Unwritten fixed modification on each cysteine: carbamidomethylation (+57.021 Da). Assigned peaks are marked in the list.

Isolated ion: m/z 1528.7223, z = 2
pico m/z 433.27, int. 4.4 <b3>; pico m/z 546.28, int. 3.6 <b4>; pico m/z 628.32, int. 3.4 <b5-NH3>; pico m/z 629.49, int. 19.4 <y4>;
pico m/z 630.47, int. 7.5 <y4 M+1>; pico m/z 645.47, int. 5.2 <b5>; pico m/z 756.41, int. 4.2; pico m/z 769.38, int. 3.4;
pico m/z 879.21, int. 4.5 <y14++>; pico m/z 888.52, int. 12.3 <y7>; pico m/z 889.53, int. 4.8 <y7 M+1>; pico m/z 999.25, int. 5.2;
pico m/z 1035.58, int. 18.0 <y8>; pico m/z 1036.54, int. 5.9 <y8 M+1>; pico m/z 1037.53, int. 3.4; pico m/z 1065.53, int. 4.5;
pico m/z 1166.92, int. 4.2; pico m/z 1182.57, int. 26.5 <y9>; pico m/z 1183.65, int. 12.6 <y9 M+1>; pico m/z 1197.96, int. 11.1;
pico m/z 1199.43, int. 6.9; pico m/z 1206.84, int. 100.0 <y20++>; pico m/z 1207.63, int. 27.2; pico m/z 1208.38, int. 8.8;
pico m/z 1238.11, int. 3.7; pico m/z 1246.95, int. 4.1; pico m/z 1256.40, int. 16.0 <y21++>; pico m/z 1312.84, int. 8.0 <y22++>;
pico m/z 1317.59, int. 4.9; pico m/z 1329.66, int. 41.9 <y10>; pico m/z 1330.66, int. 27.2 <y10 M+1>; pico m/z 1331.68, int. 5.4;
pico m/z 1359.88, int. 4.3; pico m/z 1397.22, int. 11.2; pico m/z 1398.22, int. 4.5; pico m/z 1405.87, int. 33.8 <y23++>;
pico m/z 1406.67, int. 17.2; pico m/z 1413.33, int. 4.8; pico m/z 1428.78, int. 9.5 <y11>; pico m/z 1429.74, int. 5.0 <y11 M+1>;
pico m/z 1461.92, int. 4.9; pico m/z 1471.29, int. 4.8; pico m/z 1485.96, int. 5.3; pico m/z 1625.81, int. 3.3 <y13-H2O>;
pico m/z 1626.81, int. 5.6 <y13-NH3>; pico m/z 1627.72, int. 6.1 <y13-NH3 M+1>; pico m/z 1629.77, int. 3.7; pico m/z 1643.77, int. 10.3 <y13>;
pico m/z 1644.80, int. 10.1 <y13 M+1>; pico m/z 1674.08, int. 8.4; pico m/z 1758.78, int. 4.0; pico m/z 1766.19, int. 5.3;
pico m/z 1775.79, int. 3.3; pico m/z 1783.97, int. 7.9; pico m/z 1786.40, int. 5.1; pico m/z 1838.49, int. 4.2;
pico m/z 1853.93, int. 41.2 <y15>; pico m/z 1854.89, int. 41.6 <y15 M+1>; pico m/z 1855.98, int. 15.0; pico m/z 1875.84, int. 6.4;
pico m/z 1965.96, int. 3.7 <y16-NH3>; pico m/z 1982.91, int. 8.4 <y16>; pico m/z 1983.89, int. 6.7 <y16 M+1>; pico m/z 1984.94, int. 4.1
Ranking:
  MDWLVPATCEPIQSVFFFSGDKYYR (confident, 99%)
Matched intensity: 70%; Bond coverage: 14 of 24; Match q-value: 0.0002; Source protein: Vitronectin (VTN, P04004); Position in protein: 422-446; Species: Homo sapiens; Measured neutral mass: 3055.430 Da

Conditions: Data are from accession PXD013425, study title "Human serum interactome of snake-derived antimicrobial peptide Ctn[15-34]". The specimen is from Homo sapiens. Enzymatic digestion was performed using trypsin. Acquisition: CID on LTQ Orbitrap Velos. Fragment masses are of low resolution, good to about 0.5 m/z.